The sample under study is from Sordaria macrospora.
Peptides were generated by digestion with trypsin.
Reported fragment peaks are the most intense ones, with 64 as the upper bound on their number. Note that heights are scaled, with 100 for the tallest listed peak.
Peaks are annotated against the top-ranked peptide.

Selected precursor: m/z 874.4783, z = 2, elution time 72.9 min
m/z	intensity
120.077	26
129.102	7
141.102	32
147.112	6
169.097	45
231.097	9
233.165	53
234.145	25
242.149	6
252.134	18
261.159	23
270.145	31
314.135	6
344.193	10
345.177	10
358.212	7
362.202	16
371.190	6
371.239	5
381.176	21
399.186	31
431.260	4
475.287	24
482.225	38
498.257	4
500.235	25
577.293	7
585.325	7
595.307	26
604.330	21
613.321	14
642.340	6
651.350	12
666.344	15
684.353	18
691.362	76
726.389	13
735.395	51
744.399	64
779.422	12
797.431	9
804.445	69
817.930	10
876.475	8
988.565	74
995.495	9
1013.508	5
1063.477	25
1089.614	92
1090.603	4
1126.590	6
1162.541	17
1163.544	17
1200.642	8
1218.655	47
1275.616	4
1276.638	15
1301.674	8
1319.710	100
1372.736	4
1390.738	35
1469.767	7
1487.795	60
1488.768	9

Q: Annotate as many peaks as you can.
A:
y1 +K: 147.112
y2 +S: 234.145
y3 +Q: 362.202
y4 +L: 475.287
y5 +E: 604.330
y6 +S: 691.362
y7 +L: 804.445
y9 +IA: 988.565
y10 +T: 1089.614
y11 +E: 1218.655
y12 +T: 1319.710
y13 +A: 1390.738
y14 +P: 1487.795
y14++: 744.399
y15++ +F: 817.930
b2 +LF: 261.159
b3 +P: 358.212
y1-H2O: 129.102
y3-H2O: 344.193
y3-NH3: 345.177
y11-H2O: 1200.642
y12-H2O++: 651.350
y13-H2O: 1372.736
y14-H2O++: 735.395
a2: 233.165
internal PA-CO: 141.102
internal PA: 169.097
internal TE: 231.097
internal LQ: 242.149
internal PAT-H2O: 252.134
internal PAT: 270.145
internal ELQ: 371.190
internal PATE: 399.186
internal PATET: 500.235
internal PATETI: 613.321

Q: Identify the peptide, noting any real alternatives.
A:
  LFPATETIALSELQSK - 99%

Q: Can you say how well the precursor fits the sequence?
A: The calculated m/z comes out at 874.4775, for an error of +1.0 ppm.

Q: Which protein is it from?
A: O-methyltransferase C-terminal domain-containing protein (SMACR_04306, A0A8S8ZY49), residues 160 to 175.